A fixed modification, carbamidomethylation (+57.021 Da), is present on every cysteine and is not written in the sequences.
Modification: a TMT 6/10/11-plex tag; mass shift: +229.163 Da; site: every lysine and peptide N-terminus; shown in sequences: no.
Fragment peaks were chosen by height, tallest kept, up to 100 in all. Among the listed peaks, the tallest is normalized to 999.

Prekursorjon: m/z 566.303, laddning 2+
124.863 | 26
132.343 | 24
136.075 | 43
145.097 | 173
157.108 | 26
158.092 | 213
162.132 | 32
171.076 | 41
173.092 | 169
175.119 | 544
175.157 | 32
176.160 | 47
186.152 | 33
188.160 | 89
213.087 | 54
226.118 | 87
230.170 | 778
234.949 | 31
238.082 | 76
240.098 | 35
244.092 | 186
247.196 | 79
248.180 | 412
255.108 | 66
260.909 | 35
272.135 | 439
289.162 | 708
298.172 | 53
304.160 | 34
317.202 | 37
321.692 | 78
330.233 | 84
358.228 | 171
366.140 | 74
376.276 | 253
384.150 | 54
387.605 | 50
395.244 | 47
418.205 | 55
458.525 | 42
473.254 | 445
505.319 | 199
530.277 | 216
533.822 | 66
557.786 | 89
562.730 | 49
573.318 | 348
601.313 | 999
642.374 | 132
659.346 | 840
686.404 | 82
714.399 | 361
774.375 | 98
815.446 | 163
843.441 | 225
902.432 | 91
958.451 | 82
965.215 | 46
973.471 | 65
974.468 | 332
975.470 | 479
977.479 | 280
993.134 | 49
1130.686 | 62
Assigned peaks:
175.119 y1
289.162 y2
418.205 y3
659.346 y6
774.375 y7
358.228 b1
473.254 b2
530.277 b3
601.313 b4
714.399 b5
843.441 b6
157.108 y1-H2O
158.092 y1-NH3
272.135 y2-NH3
330.233 a1
573.318 a4
686.404 a5
815.446 a6
557.786 precursor-NH3++
244.092 int EN
230.170 whole tag
Best match: QDGAIENR
Conf.: confident, 99%
PTMs: only the fixed ones
Share of listed intensity explained: 63%
Cleavages seen: 7 of 7
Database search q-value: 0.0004
From protein: Plasma membrane calcium-transporting ATPase 1 (ATP2B1, P20020)
Location: 313-320
Measured neutral mass: 1130.591 Da
Residues the ladder does not order: none

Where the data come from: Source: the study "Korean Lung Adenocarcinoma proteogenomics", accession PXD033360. The sample is from Homo sapiens. Sample details: material: lung tissue; clinical group: never-smoker lung adenocarcinoma without EGFR or ALK alteration; extract: tryptic peptides, high-pH reversed-phase fraction, global proteome; fraction: 1. Peptides were generated by digestion with trypsin. The peptide ions were fragmented by HCD; the mass spectrometer was Q Exactive.